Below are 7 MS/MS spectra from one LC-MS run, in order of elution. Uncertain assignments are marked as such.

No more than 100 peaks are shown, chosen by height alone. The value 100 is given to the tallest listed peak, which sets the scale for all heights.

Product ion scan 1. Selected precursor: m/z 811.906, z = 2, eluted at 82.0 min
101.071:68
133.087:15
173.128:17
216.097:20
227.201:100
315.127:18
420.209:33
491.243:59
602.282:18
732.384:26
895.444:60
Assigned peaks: 420.209 -> y3+, 491.243 -> y4+, 732.384 -> y6+, 895.444 -> y7+, 602.282 -> y5-NH3+, 173.128 -> a2+, 216.097 -> internal SQ, 315.127 -> internal QGE, 101.071 -> imm Q
ID: LSQGENVYLQATD(+57.02)K (about even)
Precursor neutral mass: 1621.797 Da

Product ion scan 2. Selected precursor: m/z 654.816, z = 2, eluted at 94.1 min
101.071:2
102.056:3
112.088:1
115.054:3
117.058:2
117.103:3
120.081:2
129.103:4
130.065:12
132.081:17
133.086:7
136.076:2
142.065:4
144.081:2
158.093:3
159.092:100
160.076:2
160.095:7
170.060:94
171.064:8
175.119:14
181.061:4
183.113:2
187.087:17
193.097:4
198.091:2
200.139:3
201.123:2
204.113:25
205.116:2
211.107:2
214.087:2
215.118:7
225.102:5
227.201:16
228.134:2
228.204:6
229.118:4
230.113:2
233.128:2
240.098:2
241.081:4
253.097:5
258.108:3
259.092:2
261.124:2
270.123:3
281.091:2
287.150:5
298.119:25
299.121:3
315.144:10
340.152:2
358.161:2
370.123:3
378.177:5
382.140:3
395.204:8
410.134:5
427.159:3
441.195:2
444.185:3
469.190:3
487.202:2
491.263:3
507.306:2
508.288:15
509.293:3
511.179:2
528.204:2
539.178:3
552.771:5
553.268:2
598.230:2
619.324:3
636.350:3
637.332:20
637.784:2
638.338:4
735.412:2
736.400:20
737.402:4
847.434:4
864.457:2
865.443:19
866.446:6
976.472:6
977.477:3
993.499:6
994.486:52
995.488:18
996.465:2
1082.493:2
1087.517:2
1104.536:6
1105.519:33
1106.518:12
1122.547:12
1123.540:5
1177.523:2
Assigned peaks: nothing assigned
ID: unidentified
Precursor neutral mass: 1307.617 Da

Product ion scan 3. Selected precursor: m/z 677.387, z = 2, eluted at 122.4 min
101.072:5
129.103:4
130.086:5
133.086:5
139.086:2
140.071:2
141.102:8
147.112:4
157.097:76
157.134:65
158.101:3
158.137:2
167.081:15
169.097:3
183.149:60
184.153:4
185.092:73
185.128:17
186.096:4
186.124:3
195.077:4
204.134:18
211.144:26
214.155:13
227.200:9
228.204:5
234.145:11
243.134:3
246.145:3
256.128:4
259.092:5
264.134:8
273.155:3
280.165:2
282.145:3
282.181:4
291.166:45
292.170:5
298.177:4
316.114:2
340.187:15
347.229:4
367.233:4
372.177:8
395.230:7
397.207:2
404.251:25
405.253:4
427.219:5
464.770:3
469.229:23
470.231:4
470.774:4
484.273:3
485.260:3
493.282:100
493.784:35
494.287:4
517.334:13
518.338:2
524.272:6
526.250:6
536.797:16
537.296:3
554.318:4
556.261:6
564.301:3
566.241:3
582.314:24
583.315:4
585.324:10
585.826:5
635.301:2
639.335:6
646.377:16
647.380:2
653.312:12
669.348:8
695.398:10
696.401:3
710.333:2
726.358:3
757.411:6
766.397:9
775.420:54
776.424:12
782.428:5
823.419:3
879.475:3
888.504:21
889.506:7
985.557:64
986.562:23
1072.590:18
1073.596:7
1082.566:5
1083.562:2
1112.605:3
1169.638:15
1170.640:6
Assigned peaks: 204.134 -> y1+, 291.166 -> y2+, 404.251 -> y3+, 517.334 -> y4+, 646.377 -> y5+, 775.420 -> y6+, 888.504 -> y7+, 985.557 -> y8+, 493.282 -> y8++, 1072.590 -> y9+, 536.797 -> y9++, 1169.638 -> y10+, 585.324 -> y10++, 185.128 -> b2+, 282.181 -> b3+, 186.124 -> y1-H2O+, 273.155 -> y2-H2O+, 757.411 -> y6-H2O+, 484.273 -> y8-H2O++, 157.134 -> a2+, 157.097 -> internal PS-CO, 167.081 -> internal PS-H2O, 183.149 -> internal LP-CO, 185.092 -> internal PS, 211.144 -> internal LP, 243.134 -> internal IE, 259.092 -> internal EE, 264.134 -> internal PSP-H2O, 280.165 -> internal LPS-H2O, 282.145 -> internal PSP, 298.177 -> internal LPS, 340.187 -> internal PIE, 372.177 -> internal IEE, 395.230 -> internal LPSP, 427.219 -> internal SPIE, 469.229 -> internal PIEE, 485.260 -> internal IEEI, 524.272 -> internal PSPIE, 582.314 -> internal PIEEI, 653.312 -> internal PSPIEE, 695.398 -> internal PIEEII, 158.101 -> internal PS-CO isotope, 158.137 -> a2+ isotope, 184.153 -> internal LP-CO isotope, 186.096 -> internal PS isotope, 292.170 -> y2+ isotope, 405.253 -> y3+ isotope, 470.231 -> internal PIEE isotope, 493.784 -> y8++ isotope, 494.287 -> y8++ 2nd isotope, 518.338 -> y4+ isotope, 537.296 -> y9++ isotope, 583.315 -> internal PIEEI isotope, 585.826 -> y10++ isotope, 647.380 -> y5+ isotope, 696.401 -> internal PIEEII isotope, 776.424 -> y6+ isotope, 889.506 -> y7+ isotope, 986.562 -> y8+ isotope, 1073.596 -> y9+ isotope, 1170.640 -> y10+ isotope
ID: ALPSPIEEIISK(+57.02) (less likely) or ALPSPIEE(+57.02)IISK (less likely)
Precursor neutral mass: 1352.759 Da

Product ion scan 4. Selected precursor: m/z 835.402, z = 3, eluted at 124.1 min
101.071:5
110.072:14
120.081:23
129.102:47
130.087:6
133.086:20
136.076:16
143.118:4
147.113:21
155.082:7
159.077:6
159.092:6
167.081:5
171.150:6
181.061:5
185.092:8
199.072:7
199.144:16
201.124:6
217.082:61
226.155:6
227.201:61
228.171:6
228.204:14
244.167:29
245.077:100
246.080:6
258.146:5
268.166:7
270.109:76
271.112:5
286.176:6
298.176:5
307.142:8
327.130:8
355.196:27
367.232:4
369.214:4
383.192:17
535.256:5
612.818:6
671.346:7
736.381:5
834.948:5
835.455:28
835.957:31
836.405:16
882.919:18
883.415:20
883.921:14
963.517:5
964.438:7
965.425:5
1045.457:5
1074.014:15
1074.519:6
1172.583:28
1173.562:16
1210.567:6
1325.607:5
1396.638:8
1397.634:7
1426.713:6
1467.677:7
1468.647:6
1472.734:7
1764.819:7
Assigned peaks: 147.113 -> y1+, 307.142 -> y2+, 535.256 -> y4+, 964.438 -> y7+, 1210.567 -> y9+, 1325.607 -> y10+, 1396.638 -> y11+, 1467.677 -> y12+, 1764.819 -> y15+, 882.919 -> y15++, 1074.014 -> y19++, 245.077 -> b2+, 129.102 -> y1-H2O+, 130.087 -> y1-NH3+, 217.082 -> a2+, 268.166 -> internal LPG, 270.109 -> internal PGD, 298.176 -> internal LPS, 369.214 -> internal PSLA, 383.192 -> internal LPGD, 120.081 -> imm F, 246.080 -> b2+ isotope, 271.112 -> internal PGD isotope, 883.415 -> y15++ isotope, 883.921 -> y15++ 2nd isotope, 1074.519 -> y19++ isotope, 1397.634 -> y11+ isotope
ID: DELPGDLPSLAADFVE(+57.02)DKEVC(+57.02)K (less likely) or DELPGDLPSLAADFVED(+57.02)KEVC(+57.02)K (less likely) or DELPGDLPSLAADFVEDK(+57.02)EVC(+57.02)K (less likely)
Precursor neutral mass: 2503.184 Da

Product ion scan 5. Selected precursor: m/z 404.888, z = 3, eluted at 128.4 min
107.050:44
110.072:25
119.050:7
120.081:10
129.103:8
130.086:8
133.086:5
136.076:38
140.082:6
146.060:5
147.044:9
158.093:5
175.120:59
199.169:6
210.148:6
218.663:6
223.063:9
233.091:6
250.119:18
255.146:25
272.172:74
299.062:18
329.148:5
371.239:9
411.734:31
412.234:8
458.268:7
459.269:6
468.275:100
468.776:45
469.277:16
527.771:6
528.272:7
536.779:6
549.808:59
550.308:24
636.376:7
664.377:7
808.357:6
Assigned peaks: 175.120 -> y1+, 272.172 -> y2+, 371.239 -> y3+, 458.268 -> y4+, 549.808 -> y9++, 158.093 -> y1-NH3+, 255.146 -> y2-NH3+, 110.072 -> imm H, 136.076 -> imm Y, 550.308 -> y9++ isotope
ID: NNYLHLSVPR (highly likely)
Modified residues: none
Molecular formula: C54H85N17O15
Calculated mass: 1211.6411 Da
Precursor neutral mass: 1211.642 Da
Cleavage: one end was not made by the enzyme
Residues whose order the peaks leave open: N2-L6

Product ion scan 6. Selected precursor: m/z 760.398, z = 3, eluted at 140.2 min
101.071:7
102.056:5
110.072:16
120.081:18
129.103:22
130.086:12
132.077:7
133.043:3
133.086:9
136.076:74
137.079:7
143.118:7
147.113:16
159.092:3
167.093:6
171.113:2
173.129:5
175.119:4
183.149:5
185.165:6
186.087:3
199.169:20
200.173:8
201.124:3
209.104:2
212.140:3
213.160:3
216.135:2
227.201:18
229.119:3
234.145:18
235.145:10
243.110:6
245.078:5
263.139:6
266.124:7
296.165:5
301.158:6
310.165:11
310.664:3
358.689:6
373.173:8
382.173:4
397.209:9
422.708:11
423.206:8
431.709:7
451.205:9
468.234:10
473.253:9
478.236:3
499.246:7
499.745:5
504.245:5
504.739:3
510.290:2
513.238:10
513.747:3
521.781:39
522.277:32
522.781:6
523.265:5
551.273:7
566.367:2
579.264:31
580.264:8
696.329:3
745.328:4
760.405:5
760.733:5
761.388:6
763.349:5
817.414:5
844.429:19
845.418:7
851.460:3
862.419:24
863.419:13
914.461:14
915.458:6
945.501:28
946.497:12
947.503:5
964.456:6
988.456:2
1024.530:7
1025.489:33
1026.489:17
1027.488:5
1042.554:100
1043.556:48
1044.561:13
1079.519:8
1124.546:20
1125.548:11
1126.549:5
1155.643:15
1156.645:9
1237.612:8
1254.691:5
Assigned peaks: 147.113 -> y1+, 234.145 -> y2+, 945.501 -> y8+, 473.253 -> y8++, 1042.554 -> y9+, 521.781 -> y9++, 1155.643 -> y10+, 1254.691 -> y11+, 243.110 -> b2+, 451.205 -> b4+, 579.264 -> b5+, 763.349 -> b7+, 382.173 -> b7++, 862.419 -> b8+, 431.709 -> b8++, 1025.489 -> b9+, 513.238 -> b9++, 1124.546 -> b10+, 1237.612 -> b11+, 129.103 -> y1-H2O+, 130.086 -> y1-NH3+, 216.135 -> y2-H2O+, 1024.530 -> y9-H2O+, 745.328 -> b7-H2O+, 373.173 -> b7-H2O++, 422.708 -> b8-H2O++, 504.245 -> b9-H2O++, 504.739 -> b9-NH3++, 551.273 -> a5+, 173.129 -> internal LS-CO, 185.165 -> internal VL-CO, 201.124 -> internal LS, 209.104 -> internal AH, 213.160 -> internal VL, 235.145 -> internal VY-CO, 263.139 -> internal VY, 266.124 -> internal HQ, 696.329 -> internal PPSREE, 101.071 -> imm Q, 102.056 -> imm E, 110.072 -> imm H, 136.076 -> imm Y, 137.079 -> imm Y isotope, 423.206 -> b8-H2O++ isotope, 580.264 -> b5+ isotope, 863.419 -> b8+ isotope, 946.497 -> y8+ isotope, 947.503 -> y8+ 2nd isotope, 1026.489 -> b9+ isotope, 1027.488 -> b9+ 2nd isotope, 1043.556 -> y9+ isotope, 1044.561 -> y9+ 2nd isotope, 1125.548 -> b10+ isotope, 1126.549 -> b10+ 2nd isotope, 1156.645 -> y10+ isotope
ID: (+57.02)-GQAHQPSVYVLPPSREELSK (about even) or GQAH(+57.02)QPSVYVLPPSREELSK (less likely)
Precursor neutral mass: 2278.172 Da

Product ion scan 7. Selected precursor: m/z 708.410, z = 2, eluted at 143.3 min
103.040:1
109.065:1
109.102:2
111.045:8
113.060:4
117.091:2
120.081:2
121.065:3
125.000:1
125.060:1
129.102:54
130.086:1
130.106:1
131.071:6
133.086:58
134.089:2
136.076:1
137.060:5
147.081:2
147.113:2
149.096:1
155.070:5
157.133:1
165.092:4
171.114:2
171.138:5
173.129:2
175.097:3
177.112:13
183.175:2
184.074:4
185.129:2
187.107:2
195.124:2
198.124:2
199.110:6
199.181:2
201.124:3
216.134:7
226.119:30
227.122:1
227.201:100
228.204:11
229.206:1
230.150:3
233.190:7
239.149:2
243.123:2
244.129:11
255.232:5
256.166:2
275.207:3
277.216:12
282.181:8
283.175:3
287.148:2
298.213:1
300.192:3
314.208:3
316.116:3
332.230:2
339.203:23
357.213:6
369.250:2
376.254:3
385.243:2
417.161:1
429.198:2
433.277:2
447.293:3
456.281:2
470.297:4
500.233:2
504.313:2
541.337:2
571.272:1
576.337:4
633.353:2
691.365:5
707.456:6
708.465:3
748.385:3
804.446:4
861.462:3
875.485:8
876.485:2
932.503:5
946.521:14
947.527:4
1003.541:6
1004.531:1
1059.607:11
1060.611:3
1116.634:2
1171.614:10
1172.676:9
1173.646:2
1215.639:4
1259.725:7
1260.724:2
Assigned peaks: 147.113 -> y1+, 275.207 -> y2+, 376.254 -> y3+, 447.293 -> y4+, 576.337 -> y5+, 691.365 -> y6+, 804.446 -> y7+, 875.485 -> y8+, 946.521 -> y9+, 1059.607 -> y10+, 1259.725 -> y12+, 244.129 -> b2+, 357.213 -> b3+, 470.297 -> b4+, 541.337 -> b5+, 130.086 -> y1-NH3+, 226.119 -> b2-H2O+, 339.203 -> b3-H2O+, 129.102 -> a1+, 216.134 -> a2+, 256.166 -> internal LAA, 298.213 -> internal LLA, 314.208 -> internal SLL, 316.116 -> internal DEA, 369.250 -> internal LLAA, 385.243 -> internal SLLA, 417.161 -> internal DEAT, 429.198 -> internal AIDE, 130.106 -> a1+ isotope, 227.122 -> b2-H2O+ isotope, 876.485 -> y8+ isotope, 947.527 -> y9+ isotope, 1060.611 -> y10+ isotope, 1260.724 -> y12+ isotope
ID: (+57.02)-VSLLAAIDEATKK (highly likely)
Modified residues: carbamidomethylation on the N-terminus
Molecular formula: C62H110N16O21
Calculated mass: 1414.8031 Da
Precursor neutral mass: 1414.805 Da
Residues whose order the peaks leave open: none

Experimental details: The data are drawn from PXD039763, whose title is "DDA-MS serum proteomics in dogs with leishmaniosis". Sample species: Canis lupus familiaris. Sample details: material: serum; extract: SCX elution 100 mM NH4HCO3. The digest was prepared with trypsin. Instrument | Q Exactive.